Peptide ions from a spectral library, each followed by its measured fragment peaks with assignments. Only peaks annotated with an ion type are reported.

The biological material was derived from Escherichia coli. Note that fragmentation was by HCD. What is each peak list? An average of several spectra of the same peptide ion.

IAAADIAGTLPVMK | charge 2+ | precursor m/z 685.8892
104.053 7 Imm-M
115.087 9 internal-AA-CO
129.103 32 y1-H2O
130.087 10 y1-NH3
143.082 16 internal-AA
147.113 20 y1
157.134 44 a2
169.134 9 internal-PV-CO
183.150 8 internal-LP-CO
185.129 89 b2
197.129 17 internal-PV
201.124 16 internal-DI-CO
211.144 15 internal-LP
212.103 5 internal-AGT-H2O
214.119 9 internal-AAA
215.139 6 internal-TL
229.118 8 internal-DI
230.114 5 internal-AGT
256.166 52 b3
258.109 28 internal-AAD
278.154 24 y2
299.208 7 a4
327.204 14 b4
328.169 8 internal-PVM
329.146 25 internal-AAAD
424.219 9 b5-H2O
474.275 100 y4
555.315 6 b6
587.361 11 y5
688.408 7 y6
745.429 50 y7
816.466 68 y8
929.551 19 y9
1044.578 24 y10
1115.616 14 y11
1186.652 15 y12
1257.689 7 y13
How sure: 99%

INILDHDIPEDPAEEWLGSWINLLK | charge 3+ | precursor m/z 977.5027
201.087 3 internal-AE
213.087 4 internal-DP
227.103 9 internal-PE
241.083 4 internal-EE-H2O
259.093 8 internal-EE
260.198 13 y2
284.125 6 internal-DPA
298.142 19 internal-PAE
313.130 3 internal-GSW-H2O
331.140 4 internal-GSW
368.121 4 internal-DHD
373.282 7 y3
427.183 21 internal-PAEE
470.299 4 y4-NH3
487.326 22 y4
510.220 7 internal-PEDPA
600.409 12 y5
613.263 6 internal-PAEEW
638.318 4 b11 2+
639.261 13 internal-PEDPAE
686.842 4 b12 2+
706.389 5 b6
722.362 4 b13 2+
726.347 5 internal-PAEEWL
786.491 10 y6
786.881 6 b14 2+
821.417 41 b7
828.443 4 y14 2+
851.403 6 b15 2+
873.522 16 y7
906.507 10 a8
912.534 3 y8-H2O
913.523 4 y8-NH3
916.491 4 b8-H2O
917.482 4 b8-NH3
930.544 100 y8
934.502 84 b8
944.445 7 b16 2+
1043.629 39 y9
1160.595 13 b10
1229.708 19 y10
1257.614 5 b11-H2O
1275.625 49 b11
1358.749 11 y11
1443.712 7 b13
1487.792 5 y12
1572.758 6 b14
1701.801 20 b15
How sure: 99%

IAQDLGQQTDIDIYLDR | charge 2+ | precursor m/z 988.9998
136.075 41 Imm-Y
157.133 20 a2
175.119 86 y1
185.128 23 b2
186.087 18 internal-GQ
200.103 22 internal-AQ
244.092 44 internal-QD
290.146 31 y2
299.174 17 internal-LGQ
313.188 52 b3
315.129 60 internal-AQD
342.202 18 internal-IDI
357.177 20 internal-QDL
428.215 58 b4
566.290 71 y4
679.377 55 y5
794.400 39 y6
907.490 44 y7
1022.518 31 y8
1123.560 57 y9
1234.591 37 y10-NH3
1251.622 59 y10
1379.685 22 y11
1436.696 100 y12
How sure: 99%

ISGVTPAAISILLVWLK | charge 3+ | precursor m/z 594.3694
129.103 35 y1-H2O
130.087 19 y1-NH3
147.113 39 y1
159.092 39 Imm-W
169.098 21 internal-PA
173.129 70 a2
183.114 17 b2-H2O
240.135 58 b3-H2O
244.130 26 internal-SGV
252.135 14 internal-TPA-H2O
258.145 17 b3
260.198 43 y2
270.146 12 internal-TPA
272.177 17 internal-WL-CO
286.156 21 internal-VW
300.171 14 internal-WL
326.246 14 internal-LLV
329.220 16 a4
341.183 20 internal-TPAA
345.179 17 internal-SGVT
353.220 31 internal-PAAI
357.215 12 b4
446.278 85 y3
458.263 17 b5
545.347 66 y4
626.351 30 b7
658.432 82 y5
679.380 26 b8-H2O
771.516 100 y6
810.473 12 b9
879.496 30 b10-H2O
884.600 31 y7
897.507 12 b10
971.633 78 y8
1084.717 13 y9
How sure: 99%

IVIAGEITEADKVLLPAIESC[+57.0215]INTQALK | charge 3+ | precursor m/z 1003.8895
260.197 7 y2
326.244 17 b3
331.234 9 y3
397.281 7 b4
411.224 16 internal-PAIE
560.341 8 y5
583.348 18 b6
620.843 6 b12 2+
670.378 6 b13 2+
674.386 21 y6
696.437 9 b7
714.368 10 y13-NH3 2+
722.878 37 y13 2+
769.452 8 y7-H2O
779.415 10 y14 2+
926.520 7 b9
947.500 22 y8
1034.531 48 y9
1112.585 14 b11
1146.557 6 y10-NH3
1163.574 48 y10
1276.657 23 y11
1342.708 8 y25 2+
1347.696 14 y12
1426.738 7 y13-H2O
1427.730 9 y13-NH3
1444.749 100 y13
1452.834 32 b14
1557.831 12 y14
1565.920 31 b15
1670.909 8 y15
How sure: 99%